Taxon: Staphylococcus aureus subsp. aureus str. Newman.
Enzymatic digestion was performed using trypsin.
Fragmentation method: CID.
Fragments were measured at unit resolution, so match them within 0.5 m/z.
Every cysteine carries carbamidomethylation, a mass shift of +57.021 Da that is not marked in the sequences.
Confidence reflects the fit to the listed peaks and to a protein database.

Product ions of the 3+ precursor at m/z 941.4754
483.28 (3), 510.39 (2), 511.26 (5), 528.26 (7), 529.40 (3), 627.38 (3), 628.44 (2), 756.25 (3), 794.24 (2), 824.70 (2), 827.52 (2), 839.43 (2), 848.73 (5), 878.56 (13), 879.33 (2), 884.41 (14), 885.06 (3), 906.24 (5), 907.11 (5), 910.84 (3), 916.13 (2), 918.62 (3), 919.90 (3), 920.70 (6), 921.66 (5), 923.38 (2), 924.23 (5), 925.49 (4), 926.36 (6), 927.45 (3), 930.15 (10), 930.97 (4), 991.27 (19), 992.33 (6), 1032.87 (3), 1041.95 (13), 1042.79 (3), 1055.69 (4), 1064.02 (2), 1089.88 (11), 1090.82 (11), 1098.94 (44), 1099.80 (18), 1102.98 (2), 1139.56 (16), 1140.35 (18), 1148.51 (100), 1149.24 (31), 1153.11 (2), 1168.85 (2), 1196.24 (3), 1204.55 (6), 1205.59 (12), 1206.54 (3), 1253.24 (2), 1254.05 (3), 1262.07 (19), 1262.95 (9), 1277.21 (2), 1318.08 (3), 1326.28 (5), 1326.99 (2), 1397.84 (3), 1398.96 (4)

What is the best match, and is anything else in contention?
TAQNIVNTLGDNAINDILDDHSVLEK 0.99

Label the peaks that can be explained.
y7 = 827.52; y18²⁺ = 991.27; y19²⁺ = 1041.95; y20²⁺ = 1098.94; y21²⁺ = 1148.51; y23²⁺ = 1262.07; b6 = 627.38; b5-NH3 = 511.26; b17²⁺ or y24³⁺ = 884.41; y20-H2O²⁺ or y20-NH3²⁺ = 1089.88; y21-NH3²⁺ or y21-H2O²⁺ = 1139.56